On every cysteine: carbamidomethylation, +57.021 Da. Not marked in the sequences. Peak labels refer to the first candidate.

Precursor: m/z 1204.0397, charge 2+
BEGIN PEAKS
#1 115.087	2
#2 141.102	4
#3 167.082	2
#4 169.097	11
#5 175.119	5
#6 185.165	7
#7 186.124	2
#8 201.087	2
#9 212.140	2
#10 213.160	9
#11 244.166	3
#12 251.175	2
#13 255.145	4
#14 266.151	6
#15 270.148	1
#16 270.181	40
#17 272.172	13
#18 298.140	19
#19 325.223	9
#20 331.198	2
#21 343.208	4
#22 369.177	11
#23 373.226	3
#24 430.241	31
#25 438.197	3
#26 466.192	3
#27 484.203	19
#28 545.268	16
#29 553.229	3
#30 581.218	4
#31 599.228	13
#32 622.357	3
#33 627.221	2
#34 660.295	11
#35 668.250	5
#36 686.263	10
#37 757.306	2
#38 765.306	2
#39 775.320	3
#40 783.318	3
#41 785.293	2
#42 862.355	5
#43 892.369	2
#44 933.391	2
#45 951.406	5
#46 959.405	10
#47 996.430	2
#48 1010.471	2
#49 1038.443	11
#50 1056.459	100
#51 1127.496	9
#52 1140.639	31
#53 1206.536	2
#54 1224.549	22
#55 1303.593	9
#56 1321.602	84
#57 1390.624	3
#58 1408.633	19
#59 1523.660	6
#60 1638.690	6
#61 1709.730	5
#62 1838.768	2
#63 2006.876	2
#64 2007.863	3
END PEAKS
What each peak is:
ion	m/z
y1+ +R	175.119
y2+ +P	272.172
y3+ +A	343.208
y4+ +S	430.241
y5+ +D	545.268
y6+ +D	660.295
y7+ +D	775.320
y8+ +S	862.355
y9+ +P	959.405
y10+ +P	1056.459
y11+ +A	1127.496
y12+ +P	1224.549
y13+ +P	1321.602
y14+ +S	1408.633
y15+ +D	1523.660
y16+ +D	1638.690
y17+ +A	1709.730
y18+ +E	1838.768
b2+ +VL	213.160
b3+ +G	270.181
y2-NH3+	255.145
y7-H2O+	757.306
y10-H2O+	1038.443
y12-H2O+	1206.536
y13-H2O+	1303.593
y14-H2O+	1390.624
a2+	185.165
int. PA-CO	141.102
int. PA	169.097
int. AE	201.087
int. PPA	266.151
int. PAE	298.140
int. PAEA	369.177
int. PAEAD	484.203
int. PAEADD	599.228
Leading candidate: VLGMPAEADDSPPAPPSDDDSAPR 99%
Mods: none
Chemical formula: C100H155N27O40S
Theoretical neutral mass: 2406.0645 Da
Precursor error: +0.1 ppm
Explained intensity: 82%
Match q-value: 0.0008
Source protein: G-protein-signaling modulator 2 (LOC118268803, A0A2H1WJV0)
Location: 373-396
Precursor neutral mass: 2406.065 Da
Order not shown by the fragments: V1-L2, M4-A6

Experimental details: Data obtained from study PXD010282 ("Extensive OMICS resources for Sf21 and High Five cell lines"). Species in the dataset: Spodoptera frugiperda and Trichoplusia ni. Recorded for this sample: strain: Sf21; material: cells; extract: tryptic peptides, high pH reversed-phase prefractionated; method: MaxQuant Andromeda peak list, HCD FTMS. The peptides result from digestion with trypsin. Where isotope peaks gave a fragment's charge, it was converted to its singly charged m/z.